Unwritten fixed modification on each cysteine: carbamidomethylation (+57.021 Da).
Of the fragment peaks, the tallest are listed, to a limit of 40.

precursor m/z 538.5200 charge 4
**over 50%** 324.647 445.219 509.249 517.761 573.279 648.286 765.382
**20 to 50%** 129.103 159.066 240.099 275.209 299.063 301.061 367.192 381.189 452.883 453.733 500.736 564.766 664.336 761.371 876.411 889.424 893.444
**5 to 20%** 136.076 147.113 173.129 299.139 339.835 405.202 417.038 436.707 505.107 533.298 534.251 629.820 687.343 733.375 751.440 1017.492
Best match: [Gln->pyro-Glu]-QRHENIQQQLQTMEEKK
Confidence: good, 90%
Explained intensity: 72%
Protein: Intraflagellar transport protein 81 homolog (IFT81, Q8WYA0)
Order taken from the database: Q1-H3, E4-N5
Peak identities:
m/z 129.103: y1-18
m/z 147.113: y1
m/z 275.209: y2
m/z 324.647: b5^2
m/z 339.835: b8^3
m/z 381.189: b6^2
m/z 405.202: b3
m/z 436.707: b7-17^2
m/z 445.219: b7^2
m/z 500.736: b8-17^2
m/z 509.249: b8^2
m/z 533.298: y4
m/z 564.766: b9-17^2
m/z 573.279: b9^2
m/z 629.820: b10^2
m/z 648.286: b5
m/z 664.336: y5
m/z 687.343: y11-17^2
m/z 733.375: a6
m/z 761.371: b6
m/z 765.382: y6
m/z 876.411: y7-17
m/z 889.424: b7
m/z 893.444: y7
m/z 1017.492: b8

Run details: Organism: Homo sapiens. Enzyme used for proteolysis: trypsin. The spectra were recorded with HCD fragmentation.